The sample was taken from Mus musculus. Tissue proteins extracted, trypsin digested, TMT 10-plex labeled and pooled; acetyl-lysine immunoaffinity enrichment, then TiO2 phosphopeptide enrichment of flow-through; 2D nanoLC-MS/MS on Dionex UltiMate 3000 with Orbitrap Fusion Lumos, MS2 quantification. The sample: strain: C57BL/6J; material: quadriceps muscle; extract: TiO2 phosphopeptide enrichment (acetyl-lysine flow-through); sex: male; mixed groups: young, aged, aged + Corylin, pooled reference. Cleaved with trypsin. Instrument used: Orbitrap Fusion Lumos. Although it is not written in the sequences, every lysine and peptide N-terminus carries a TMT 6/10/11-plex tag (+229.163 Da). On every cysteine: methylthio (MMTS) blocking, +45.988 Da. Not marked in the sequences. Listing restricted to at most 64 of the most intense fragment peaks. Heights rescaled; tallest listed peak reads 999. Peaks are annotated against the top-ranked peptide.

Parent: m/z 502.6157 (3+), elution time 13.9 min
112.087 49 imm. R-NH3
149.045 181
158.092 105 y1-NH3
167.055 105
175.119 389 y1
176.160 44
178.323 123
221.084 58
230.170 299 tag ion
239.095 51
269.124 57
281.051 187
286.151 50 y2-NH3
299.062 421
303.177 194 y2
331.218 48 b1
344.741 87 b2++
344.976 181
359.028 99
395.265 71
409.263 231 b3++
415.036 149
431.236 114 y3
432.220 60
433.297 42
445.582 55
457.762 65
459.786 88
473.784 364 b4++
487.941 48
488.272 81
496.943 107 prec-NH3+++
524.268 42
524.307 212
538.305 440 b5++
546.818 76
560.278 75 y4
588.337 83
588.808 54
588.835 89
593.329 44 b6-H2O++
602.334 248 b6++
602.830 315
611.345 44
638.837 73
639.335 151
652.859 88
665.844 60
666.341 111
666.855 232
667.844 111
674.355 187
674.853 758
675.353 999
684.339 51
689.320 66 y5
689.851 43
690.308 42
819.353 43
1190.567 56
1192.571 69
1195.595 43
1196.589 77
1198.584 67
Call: TKEEEQQR
Estimated confidence: 99%
Mods: only the fixed ones
Elemental formula: C57[13C]8H110N16[15N]2O22
Bonds covered: 7 of 7
Observed mass: 1504.825 Da
Order not fixed by the main ion series: none